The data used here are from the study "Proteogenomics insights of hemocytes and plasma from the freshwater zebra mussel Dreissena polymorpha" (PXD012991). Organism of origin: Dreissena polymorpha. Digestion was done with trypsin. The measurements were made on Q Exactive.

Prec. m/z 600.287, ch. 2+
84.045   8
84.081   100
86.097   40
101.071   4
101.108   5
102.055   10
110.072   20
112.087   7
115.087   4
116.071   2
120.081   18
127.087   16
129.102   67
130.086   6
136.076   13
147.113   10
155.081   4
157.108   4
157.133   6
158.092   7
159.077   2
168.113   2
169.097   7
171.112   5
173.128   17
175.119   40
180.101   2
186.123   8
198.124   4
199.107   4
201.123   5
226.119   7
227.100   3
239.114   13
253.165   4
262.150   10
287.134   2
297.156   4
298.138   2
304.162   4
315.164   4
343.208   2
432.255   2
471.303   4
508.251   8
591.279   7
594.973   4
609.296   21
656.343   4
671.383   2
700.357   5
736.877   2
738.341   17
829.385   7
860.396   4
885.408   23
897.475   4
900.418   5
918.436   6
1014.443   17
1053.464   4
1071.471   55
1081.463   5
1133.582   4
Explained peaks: y1 = 175.119, y2 = 304.162, y4 = 508.251, y5 = 609.296, y6 = 738.341, y7 = 885.408, y8 = 1014.443, y9 = 1071.471, b2 = 186.123, b3 = 315.164, b5 = 591.279, y1-H2O = 157.108, y1-NH3 = 158.092, y2-NH3 = 287.134, y9-H2O = 1053.464, b2-H2O = 168.113, b2-NH3 = 169.097, b3-H2O = 297.156, b3-NH3 = 298.138, a1 = 101.108, imm. E-H2O = 84.045, imm. K-NH3 = 84.081, imm. E = 102.055, imm. R-NH3 = 112.087, imm. F = 120.081
Candidate: KGEFETGFER
Confidence: very strong
Chemical formula: C53H78N14O18
Theoretical neutral mass: 1198.5619 Da
Share of listed intensity explained: 54%
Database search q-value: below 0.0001
Species: Dreissena polymorpha
Order not shown by the fragments: G7-F8